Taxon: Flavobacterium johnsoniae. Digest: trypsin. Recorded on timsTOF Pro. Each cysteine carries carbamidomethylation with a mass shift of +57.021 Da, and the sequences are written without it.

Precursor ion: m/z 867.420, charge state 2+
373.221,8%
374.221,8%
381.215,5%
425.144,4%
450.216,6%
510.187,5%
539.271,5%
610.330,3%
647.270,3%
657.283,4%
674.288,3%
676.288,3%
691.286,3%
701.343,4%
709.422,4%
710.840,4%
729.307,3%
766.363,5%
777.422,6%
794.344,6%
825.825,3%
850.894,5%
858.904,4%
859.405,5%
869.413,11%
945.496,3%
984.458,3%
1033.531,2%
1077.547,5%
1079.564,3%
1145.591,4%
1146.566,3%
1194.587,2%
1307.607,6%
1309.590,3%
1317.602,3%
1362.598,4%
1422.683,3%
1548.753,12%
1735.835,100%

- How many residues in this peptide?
  It contains 15 residues.

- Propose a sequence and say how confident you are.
    GQQLDDHYFGSIPTR [99%]

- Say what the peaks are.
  {"y3": 373.221, "y9^2": 539.271, "b6": 657.283, "y12^2": 710.840, "y13-NH3^2": 766.363, "y7": 777.422, "b7": 794.344, "parent-NH3^2": 858.904, "parent-NH3^2 M+1": 859.405, "y9": 1077.547, "y11": 1307.607, "y13": 1548.753}

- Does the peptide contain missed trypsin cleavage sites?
  None present.

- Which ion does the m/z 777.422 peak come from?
  m/z 777.422 is due to y7, that is, the last 7 residues (FGSIPTR), charge 1+.

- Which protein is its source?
  Glutamine synthetase type III (BKM63_12630, A0A1J7BRR6), residues 247 to 261; it is shared, with other genes numbering 1.